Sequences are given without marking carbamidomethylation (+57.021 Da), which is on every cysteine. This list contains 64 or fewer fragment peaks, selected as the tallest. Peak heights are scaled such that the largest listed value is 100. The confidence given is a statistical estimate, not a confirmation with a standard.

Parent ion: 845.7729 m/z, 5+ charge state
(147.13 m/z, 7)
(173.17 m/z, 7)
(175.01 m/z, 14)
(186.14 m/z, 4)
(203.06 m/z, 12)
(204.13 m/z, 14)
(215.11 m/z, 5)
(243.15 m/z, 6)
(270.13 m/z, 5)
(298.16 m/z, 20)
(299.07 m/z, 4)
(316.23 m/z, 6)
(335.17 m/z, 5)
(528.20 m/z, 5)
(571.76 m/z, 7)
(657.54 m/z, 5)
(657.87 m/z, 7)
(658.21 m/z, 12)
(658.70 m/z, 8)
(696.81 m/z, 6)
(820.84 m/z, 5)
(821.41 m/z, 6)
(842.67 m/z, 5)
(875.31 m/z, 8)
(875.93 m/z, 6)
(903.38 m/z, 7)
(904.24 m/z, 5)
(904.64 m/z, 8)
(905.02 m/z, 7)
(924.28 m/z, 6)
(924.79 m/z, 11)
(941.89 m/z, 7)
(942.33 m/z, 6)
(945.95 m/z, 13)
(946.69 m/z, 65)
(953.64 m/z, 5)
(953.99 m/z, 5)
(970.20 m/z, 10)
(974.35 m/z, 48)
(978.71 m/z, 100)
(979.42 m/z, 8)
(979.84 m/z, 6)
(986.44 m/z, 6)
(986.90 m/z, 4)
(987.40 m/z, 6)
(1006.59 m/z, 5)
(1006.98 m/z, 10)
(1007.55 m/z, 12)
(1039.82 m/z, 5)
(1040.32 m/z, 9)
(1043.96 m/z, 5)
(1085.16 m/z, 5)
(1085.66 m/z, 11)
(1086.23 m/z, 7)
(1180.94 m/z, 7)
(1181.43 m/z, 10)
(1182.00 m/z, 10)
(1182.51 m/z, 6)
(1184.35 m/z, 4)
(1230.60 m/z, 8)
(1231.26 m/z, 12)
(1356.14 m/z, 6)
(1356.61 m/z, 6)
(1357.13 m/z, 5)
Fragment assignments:
y1	147.13
y2	204.13
y3	335.17
y5	658.21
y9++	571.76
y19++	1181.43
y21+++	875.31
b2	203.06
b3	316.23
b3-H2O	298.16
a2	175.01
Suggested sequence: DSIESSSHEHGTTFSYVCDDGFRIPEENRITCYMGK
Certainty: 90%
Runners-up: none close
Theoretical neutral mass: 4223.8259 Da | Error: +0.5 ppm | Backbone bonds with an ion: 9 of 35 | Source protein: Complement factor H (Cfh, P06909) | Position in protein: 889-924 | Neutral mass: 4223.828 Da | Residues whose order the peaks leave open: D1-S2, E4-S15, Y16-V17, C18-E27, N28-T31, C32-Y33

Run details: The biological material was derived from Mus musculus. The protease used was trypsin. Fragment tolerance: 0.5 m/z.